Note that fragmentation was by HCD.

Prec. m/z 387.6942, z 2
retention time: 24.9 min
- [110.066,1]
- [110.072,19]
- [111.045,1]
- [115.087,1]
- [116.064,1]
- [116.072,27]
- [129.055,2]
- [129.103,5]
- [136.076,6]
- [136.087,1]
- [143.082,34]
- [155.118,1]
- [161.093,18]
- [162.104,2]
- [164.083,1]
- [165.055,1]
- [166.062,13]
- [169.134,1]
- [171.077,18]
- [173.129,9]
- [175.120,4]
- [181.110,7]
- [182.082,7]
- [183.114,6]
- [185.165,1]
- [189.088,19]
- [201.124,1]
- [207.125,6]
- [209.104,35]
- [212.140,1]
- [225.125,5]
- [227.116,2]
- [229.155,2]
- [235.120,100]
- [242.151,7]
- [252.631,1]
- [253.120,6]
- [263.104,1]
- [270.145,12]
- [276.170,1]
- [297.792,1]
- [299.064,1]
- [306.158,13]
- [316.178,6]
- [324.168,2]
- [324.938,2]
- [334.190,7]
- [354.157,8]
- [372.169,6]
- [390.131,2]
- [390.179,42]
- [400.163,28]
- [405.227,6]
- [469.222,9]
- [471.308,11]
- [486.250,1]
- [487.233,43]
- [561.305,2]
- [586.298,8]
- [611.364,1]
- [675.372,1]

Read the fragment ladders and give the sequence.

A precursor at m/z 387.6942 with charge 2+ means a neutral mass of 773.374 Da.

y series (read from the C-terminus; start 19.018, water plus a proton):
y1 182.082: +163.064 = Y
y2 253.120: +71.038 = A
y3 390.179: +137.059 = H
y4 487.233: +97.054 = P
y5 586.298: +99.065 = V
Spacing between the final y ion and MH+: 188.08 = a gap consistent with S + T

What the steps support is [188.08]VPHAY; they leave the rest open.

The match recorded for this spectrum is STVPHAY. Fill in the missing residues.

ST weighs 188.080, for the gap of 188.08.
The peptide's calculated mass is 773.371 Da.

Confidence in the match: confident, 99%
Assigned peaks:
110.07  immonium H
136.08  immonium Y
161.09  a2
171.08  b2-H2O
182.08  y1
189.09  b2
252.63  b5-H2O++
253.12  y2
270.15  b3-H2O
306.16  internal PHA
334.19  internal VPH
372.17  y3-H2O
390.18  y3
405.23  internal VPHA
469.22  y4-H2O
487.23  y4
586.30  y5